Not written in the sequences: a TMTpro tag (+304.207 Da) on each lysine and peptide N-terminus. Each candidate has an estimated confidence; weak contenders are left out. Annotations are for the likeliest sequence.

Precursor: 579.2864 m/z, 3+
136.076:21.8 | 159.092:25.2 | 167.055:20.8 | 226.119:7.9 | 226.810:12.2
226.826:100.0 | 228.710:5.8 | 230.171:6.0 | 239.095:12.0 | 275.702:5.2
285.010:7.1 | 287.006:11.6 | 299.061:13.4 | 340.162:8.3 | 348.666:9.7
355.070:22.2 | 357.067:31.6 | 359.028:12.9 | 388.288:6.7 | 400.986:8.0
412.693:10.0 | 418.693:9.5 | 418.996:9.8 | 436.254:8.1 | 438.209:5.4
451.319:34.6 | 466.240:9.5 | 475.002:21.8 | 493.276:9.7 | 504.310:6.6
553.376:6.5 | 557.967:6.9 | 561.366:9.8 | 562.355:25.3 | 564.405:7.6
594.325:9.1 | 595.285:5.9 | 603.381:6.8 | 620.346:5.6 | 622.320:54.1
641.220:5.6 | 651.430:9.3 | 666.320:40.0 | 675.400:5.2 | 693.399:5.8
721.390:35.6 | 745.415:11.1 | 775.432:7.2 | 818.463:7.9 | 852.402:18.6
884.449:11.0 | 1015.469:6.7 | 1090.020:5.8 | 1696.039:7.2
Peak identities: y3 466.240, y4 595.285, y5 666.320, y6 852.402, y7 1015.469, b1 436.254, b2 493.276, b3 622.320, b4 721.390, b5 884.449, a3 594.325, Imm-Y 136.076, Imm-W 159.092
Assignment: MGEVYWAEYQR
Confidence: 0.99
Alternative assignments: none in contention
Formula: C73[13C]7H115N17[15N]2O22S
Mass error: +0.8 ppm
Matched intensity: 32%
Backbone bonds with an ion: 8 of 10
Residues the ladder does not order: Y9-R11

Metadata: Digested with trypsin. Instrument of acquisition: Orbitrap Fusion Lumos.